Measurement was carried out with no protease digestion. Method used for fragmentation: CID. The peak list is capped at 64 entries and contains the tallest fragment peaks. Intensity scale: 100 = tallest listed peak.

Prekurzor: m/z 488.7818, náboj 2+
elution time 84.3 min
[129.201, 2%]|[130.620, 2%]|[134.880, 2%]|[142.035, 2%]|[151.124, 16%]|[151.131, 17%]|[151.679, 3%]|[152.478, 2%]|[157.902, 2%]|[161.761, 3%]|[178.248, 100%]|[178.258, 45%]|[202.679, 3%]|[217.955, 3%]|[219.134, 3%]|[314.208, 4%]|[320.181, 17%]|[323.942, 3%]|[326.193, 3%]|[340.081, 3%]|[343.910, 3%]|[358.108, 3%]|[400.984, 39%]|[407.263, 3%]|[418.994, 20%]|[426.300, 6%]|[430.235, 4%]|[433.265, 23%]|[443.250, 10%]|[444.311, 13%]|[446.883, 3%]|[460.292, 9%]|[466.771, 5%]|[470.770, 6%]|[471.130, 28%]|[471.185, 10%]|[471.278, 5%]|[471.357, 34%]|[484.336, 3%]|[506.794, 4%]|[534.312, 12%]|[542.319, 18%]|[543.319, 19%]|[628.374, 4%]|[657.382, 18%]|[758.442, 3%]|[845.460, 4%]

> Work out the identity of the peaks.
219.134 y2 +SL; 320.181 y3 +T; 433.265 y4 +I; 534.312 y5 +T; 314.208 b3 +SIL; 443.250 b4 +E; 657.382 b6 +TI; 845.460 b8 +TS

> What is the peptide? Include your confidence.
1) SILETITSL	99%

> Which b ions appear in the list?
b3, b4, b6 and b8.

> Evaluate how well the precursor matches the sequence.
Expected m/z 488.7817; deviation +0.2 ppm.

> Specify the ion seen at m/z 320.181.
Peak at m/z 320.181, assigned y3: the last 3 residues (TSL), charge 1+.

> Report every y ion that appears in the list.
y2, y3, y4 and y5.